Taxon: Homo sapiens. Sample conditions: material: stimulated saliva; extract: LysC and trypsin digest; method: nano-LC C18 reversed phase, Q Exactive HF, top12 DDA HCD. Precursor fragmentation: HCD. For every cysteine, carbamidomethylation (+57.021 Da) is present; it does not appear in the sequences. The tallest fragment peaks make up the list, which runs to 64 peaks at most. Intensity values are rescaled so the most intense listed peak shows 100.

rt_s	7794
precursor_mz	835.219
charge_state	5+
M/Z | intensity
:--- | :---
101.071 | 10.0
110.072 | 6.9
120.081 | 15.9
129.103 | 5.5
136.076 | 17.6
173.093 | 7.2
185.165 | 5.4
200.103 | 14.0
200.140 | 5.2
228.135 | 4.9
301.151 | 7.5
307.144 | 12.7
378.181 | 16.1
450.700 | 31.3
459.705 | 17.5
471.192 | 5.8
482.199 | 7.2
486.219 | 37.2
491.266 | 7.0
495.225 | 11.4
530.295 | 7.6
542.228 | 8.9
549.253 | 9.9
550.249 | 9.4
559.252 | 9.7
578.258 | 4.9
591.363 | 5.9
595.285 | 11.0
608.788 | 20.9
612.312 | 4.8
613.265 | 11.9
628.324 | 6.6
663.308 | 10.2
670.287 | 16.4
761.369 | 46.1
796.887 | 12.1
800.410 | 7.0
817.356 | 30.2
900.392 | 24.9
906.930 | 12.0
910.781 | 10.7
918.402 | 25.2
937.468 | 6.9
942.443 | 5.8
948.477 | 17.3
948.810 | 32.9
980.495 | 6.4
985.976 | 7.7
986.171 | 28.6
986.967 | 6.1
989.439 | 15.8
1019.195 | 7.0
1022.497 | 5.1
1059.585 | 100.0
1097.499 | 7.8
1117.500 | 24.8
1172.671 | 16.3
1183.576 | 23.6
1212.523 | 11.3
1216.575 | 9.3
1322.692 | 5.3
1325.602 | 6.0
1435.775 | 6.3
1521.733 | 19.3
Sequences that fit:
  PPM[+15.9949]EAAGFTAQVIILNHPGQISAGYAPVLDCHTAHIACK (very strong)
Modified residues: oxidation on M3
Molecular formula: C184H287N51O54S3
Calculated monoisotopic mass: 4171.0442 Da
From protein: Elongation factor 1-alpha 1 (EEF1A1, P68104)
Position in protein: 333-371
Taxon: Homo sapiens
Observed mass: 4171.059 Da
Residues whose order the peaks leave open: P1-E4, L15-H17, P18-S22, G24-Y25, P27-V28, T33-A34, C38-K39
Peak annotations: Imm-Q (101.071), Imm-H (110.072), Imm-F (120.081), y1-H2O+ (129.103), Imm-Y (136.076), int(TA) (173.093), int(AQ) (200.103), int(QV-CO) (200.140), int(QV) (228.135), int(TAQ) (301.151), y2+ (307.144), y3+ (378.181), b4+ (471.192), y4+ (491.266), b5+ (542.228), y9++ (549.253), b6+ (613.265), y5+ (628.324), y11++ (663.308), b7+ (670.287), y13++ (761.369), y14++ (796.887), y7+ (800.410), b8+ (817.356), b9-H2O+ (900.392), y16++ (906.930), y25+++ (910.781), b9+ (918.402), y8+ (937.468), y17++ (942.443), y26+++ (948.477), y26+++ M+1 (948.810), y27+++ (986.171), b10+ (989.439), y28+++ (1019.195), y9+ (1097.499), b11+ (1117.500), y22++ (1183.576), y10+ (1212.523), b12+ (1216.575), y11+ (1325.602), y13+ (1521.733)